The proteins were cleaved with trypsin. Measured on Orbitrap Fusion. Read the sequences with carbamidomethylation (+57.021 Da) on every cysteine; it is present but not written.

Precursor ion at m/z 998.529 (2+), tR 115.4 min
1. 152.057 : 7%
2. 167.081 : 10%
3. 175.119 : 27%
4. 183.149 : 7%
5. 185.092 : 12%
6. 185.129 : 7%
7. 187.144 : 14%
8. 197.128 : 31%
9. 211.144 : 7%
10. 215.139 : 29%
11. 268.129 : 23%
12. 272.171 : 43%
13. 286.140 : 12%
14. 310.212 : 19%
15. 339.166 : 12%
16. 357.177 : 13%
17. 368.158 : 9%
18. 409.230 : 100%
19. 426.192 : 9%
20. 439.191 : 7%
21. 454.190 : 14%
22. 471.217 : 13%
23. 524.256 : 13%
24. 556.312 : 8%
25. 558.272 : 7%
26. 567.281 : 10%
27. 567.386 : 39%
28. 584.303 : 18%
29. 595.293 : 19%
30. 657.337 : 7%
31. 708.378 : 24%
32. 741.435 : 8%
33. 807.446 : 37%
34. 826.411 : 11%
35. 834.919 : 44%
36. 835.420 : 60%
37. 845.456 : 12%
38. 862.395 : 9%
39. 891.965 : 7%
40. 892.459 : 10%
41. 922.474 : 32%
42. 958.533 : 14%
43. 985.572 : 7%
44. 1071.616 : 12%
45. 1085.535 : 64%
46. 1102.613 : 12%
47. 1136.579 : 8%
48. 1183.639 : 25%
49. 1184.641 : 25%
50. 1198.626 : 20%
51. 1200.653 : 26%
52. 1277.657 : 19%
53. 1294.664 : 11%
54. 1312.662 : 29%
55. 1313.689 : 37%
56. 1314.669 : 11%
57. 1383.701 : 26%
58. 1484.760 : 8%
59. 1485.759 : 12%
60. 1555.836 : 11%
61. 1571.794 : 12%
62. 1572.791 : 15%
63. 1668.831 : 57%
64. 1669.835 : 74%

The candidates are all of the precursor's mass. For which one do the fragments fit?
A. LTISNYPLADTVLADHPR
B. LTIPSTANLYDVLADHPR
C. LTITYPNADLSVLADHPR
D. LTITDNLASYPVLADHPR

It is B, LTIPSTANLYDVLADHPR.

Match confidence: very strong, 99%
Peak labels: {"175.119": "y1", "272.171": "y2", "409.230": "y3", "524.256": "y4", "595.293": "y5", "708.378": "y6", "807.446": "y7", "922.474": "y8", "1085.535": "y9", "1198.626": "y10", "1312.662": "y11", "1383.701": "y12", "1484.760": "y13", "1668.831": "y15", "834.919": "y15++", "215.139": "b2", "826.411": "y15-NH3++", "197.128": "b2-H2O", "310.212": "b3-H2O", "187.144": "a2", "167.081": "int PS-H2O", "183.149": "int IP-CO", "185.092": "int PS", "185.129": "int LA", "211.144": "int IP", "268.129": "int PST-H2O", "286.140": "int PST", "357.177": "int PSTA", "471.217": "int PSTAN", "584.303": "int PSTANL", "835.420": "y15++ M+1", "1485.759": "y13 M+1", "1669.835": "y15 M+1"}